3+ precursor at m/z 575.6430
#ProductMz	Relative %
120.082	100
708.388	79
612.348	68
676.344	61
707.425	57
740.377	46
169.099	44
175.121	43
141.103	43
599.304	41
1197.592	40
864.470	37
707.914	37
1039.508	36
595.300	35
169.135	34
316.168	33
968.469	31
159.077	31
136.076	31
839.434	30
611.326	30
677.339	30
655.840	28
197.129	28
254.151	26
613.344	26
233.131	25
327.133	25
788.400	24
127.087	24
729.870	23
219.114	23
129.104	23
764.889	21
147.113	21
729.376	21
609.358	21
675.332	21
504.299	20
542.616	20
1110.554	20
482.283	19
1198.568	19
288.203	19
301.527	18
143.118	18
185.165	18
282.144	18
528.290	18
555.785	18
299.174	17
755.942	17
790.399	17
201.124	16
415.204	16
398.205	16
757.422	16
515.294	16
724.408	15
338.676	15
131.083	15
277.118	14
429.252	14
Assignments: immonium F (120.082); a2 (169.135); y1 (175.121); b2 (197.129); y3-NH3++ (233.131); y2 (288.203); int. PAF (316.168); int. PAFL (429.252); y3 (482.283); y14+++ (542.616); y9++ (555.785); y10++ (599.304); y4 (611.326); y11++ (655.840); y12++ (729.376); y5 (740.377); b8 (757.422); y13++ (764.889); y6 (839.434); y7 (968.469); y8 (1039.508); y9 (1110.554); y10 (1197.592)
Putative IDs:
  VPAFLSAAEVEEH(+57.02)LR	probable
Calculated monoisotopic mass: 1723.8893 Da | Protein: Ketimine reductase mu-crystallin (CRYM, Q14894) | Species: Homo sapiens | Residues whose order the peaks leave open: none

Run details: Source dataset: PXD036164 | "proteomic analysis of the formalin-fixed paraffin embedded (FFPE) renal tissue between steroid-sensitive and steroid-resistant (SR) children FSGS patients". Species sampled: Homo sapiens. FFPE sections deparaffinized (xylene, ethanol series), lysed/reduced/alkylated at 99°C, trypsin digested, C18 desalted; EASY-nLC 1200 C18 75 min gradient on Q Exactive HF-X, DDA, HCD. Conditions of this sample: material: kidney biopsy, formalin-fixed paraffin-embedded; clinical group: focal segmental glomerulosclerosis (children). Protein cleavage by trypsin. Fragmentation by HCD.